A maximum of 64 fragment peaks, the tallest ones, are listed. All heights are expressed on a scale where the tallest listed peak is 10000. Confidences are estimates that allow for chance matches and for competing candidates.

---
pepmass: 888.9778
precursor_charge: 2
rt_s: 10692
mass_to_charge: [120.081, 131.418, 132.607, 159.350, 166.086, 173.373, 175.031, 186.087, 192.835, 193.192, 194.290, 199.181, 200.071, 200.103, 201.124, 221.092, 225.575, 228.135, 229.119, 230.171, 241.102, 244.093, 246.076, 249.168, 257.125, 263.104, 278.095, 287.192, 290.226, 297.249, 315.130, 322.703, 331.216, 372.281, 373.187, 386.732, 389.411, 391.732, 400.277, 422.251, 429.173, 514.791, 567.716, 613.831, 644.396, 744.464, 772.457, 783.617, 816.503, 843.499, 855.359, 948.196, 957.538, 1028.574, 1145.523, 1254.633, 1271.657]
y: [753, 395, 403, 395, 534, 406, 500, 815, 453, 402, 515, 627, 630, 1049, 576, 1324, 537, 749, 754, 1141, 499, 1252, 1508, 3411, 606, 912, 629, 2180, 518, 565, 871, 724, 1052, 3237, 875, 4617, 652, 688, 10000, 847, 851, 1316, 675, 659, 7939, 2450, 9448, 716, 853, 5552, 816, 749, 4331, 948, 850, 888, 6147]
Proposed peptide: [+229.1629]-GLPFQANAQDIINF
Conf.: high, 99%
Modifications: a TMT 6/10/11-plex tag on the N-terminus
Theoretical neutral mass: 1775.9409 Da
Share of listed intensity explained: 69%
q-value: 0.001
Termini: one end was not made by the enzyme
Order taken from the database: P3-F4, Q9-D10, I11-N13
Fragment ions:
ion	m/z
b2	400.277
b5	772.457
b4	644.396
b10	1271.657
b6	843.499
b7	957.538
a2	372.281
a5	744.464
b1	287.192
internal QD	244.093
whole tag	230.171
internal QA	200.103
b8	1028.574
y2-NH3	263.104
b10-NH3	1254.633
internal PFQ	373.187
internal AQD	315.130
internal NAQD	429.173
internal AN	186.087
internal DI	229.119
immonium F	120.081
internal IN	228.135
internal ANA	257.125
internal DI-CO	201.124
y1	166.086

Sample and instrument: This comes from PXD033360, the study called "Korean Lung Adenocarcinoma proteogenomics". This sample is of Homo sapiens origin. Sample details: material: lung tissue; clinical group: never-smoker lung adenocarcinoma without EGFR or ALK alteration; extract: tryptic peptides, high-pH reversed-phase fraction, global proteome; fraction: 6. Protein cleavage by trypsin. Note that the data were acquired on Q Exactive with HCD fragmentation.